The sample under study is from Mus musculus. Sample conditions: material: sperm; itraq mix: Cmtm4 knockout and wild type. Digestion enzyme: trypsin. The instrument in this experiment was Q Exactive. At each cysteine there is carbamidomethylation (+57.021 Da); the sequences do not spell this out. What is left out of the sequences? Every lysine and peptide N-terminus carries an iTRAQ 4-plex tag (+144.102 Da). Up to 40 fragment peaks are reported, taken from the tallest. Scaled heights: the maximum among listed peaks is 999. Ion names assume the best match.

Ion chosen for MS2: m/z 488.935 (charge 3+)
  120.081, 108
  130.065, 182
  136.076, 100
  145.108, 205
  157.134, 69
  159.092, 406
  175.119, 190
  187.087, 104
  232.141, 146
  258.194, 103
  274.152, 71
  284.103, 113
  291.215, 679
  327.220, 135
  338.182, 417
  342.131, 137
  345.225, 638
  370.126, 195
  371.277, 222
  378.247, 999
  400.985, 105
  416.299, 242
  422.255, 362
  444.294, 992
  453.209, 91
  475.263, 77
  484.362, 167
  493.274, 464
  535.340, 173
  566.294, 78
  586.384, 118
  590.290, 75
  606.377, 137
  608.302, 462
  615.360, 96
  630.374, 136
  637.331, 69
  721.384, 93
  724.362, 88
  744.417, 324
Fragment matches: tag ion at 145.108, imm(W) at 159.092, b1 at 232.141, y1 at 291.215, b2 at 345.225, y2 at 378.247, a3 at 416.299, b3 at 444.294, y3-H2O at 475.263, y3 at 493.274, y4-H2O at 590.290, y4 at 608.302, b4 at 630.374, y5 at 721.384, b5 at 744.417
Top hit: SLVWNLDDSK
Reliability: confident
Intensity explained: 62% | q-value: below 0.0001 | Taxon: Mus musculus | Observed mass: 1463.783 Da